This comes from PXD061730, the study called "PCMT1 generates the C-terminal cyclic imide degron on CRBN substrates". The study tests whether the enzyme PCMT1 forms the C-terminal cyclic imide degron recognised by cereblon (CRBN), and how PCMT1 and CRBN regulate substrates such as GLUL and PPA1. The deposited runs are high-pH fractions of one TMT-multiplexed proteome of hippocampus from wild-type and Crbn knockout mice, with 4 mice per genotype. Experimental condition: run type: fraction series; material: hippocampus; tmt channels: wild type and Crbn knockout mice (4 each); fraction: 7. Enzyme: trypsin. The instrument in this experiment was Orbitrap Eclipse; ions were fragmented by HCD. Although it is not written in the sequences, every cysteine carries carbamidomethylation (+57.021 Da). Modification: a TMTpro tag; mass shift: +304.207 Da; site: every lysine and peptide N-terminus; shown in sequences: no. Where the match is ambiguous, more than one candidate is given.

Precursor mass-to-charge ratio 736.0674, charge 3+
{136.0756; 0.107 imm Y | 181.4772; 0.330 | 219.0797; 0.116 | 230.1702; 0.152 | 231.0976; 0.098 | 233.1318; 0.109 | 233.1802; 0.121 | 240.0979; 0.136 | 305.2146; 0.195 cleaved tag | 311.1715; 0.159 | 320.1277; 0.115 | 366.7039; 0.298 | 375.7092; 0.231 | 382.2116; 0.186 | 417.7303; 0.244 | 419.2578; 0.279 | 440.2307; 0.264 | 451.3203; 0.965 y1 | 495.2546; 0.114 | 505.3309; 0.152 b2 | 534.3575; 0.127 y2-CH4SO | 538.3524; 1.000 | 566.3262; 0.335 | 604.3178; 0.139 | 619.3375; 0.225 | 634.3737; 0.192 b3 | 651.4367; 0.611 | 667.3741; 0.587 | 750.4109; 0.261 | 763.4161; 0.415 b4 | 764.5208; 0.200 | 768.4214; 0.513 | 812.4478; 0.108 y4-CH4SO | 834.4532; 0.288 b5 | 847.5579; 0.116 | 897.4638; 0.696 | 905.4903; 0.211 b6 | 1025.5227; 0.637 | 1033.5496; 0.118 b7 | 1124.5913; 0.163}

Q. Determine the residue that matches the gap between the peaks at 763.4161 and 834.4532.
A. The separation is 71.0371, consistent with alanine (A) at residue mass 71.0371.

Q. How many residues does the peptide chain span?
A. Residues: 14.

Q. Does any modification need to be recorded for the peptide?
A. Yes; oxidation on M13.

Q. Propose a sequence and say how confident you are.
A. TVEEAAQLALDYM(+15.99)K
Conf.: 99%
Alternatives: -
Looks chimeric with: NFTTEQVTAM(+15.99)LLSK, 3+, precursor 736.41. Ions: y2 538.3524, b2 566.3262, y3 651.4367, b3 667.3741, y4 764.5208, b4 768.4214, b5 897.4638, b6 1025.5227, b7 1124.5913